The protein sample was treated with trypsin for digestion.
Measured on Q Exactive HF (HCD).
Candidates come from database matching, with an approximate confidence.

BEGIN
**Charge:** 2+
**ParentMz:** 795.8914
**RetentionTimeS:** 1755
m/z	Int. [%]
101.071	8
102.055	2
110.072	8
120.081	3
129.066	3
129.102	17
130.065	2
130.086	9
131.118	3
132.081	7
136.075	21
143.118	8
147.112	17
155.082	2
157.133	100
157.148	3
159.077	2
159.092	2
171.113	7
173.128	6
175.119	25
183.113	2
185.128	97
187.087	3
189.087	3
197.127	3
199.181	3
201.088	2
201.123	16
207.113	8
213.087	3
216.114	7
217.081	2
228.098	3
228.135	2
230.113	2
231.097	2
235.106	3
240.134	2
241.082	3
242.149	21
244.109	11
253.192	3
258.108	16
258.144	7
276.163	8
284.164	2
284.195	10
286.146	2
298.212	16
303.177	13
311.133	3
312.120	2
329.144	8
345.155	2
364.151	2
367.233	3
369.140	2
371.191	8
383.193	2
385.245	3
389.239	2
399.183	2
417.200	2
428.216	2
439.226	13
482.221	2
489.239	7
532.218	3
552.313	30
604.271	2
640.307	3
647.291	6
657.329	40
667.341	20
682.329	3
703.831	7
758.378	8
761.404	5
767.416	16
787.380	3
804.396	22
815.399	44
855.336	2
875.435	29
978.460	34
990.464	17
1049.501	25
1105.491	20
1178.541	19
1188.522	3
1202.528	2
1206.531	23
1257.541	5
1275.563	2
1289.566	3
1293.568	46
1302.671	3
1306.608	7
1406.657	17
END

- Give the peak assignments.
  {"y(1)": 175.119, "y(2)": 276.163, "y(3)": 439.226, "y(4)": 552.313, "y(5)": 667.341, "y(6)": 804.396, "y(7)": 875.435, "y(8)": 990.464, "y(9)": 1105.491, "y(10)": 1206.531, "y(11)": 1293.568, "y(11)^2+": 647.291, "y(12)": 1406.657, "y(12)^2+": 703.831, "b(2)": 185.128, "b(3)": 298.212, "b(4)": 385.245, "b(8)": 787.380, "y(10)-H2O": 1188.522, "y(11)-H2O": 1275.563, "b(4)-H2O": 367.233, "a(2)": 157.133, "int(LS-CO)": 173.128, "int(LS-H2O)": 183.113, "int(ST)": 189.087, "int(LS)": 201.123, "int(TD)": 217.081, "int(LSTD)": 417.200, "imm(H)": 110.072, "imm(Y)": 136.075}

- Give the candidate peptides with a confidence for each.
  AILSTDDAHDLYTR
ID confidence: 99%

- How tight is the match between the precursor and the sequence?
  We calculate m/z 795.8916, so the error is -0.2 ppm.

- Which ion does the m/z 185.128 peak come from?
  The peak at m/z 185.128 is assigned to b(2), which represents the first 2 residues (AI), charge 1+.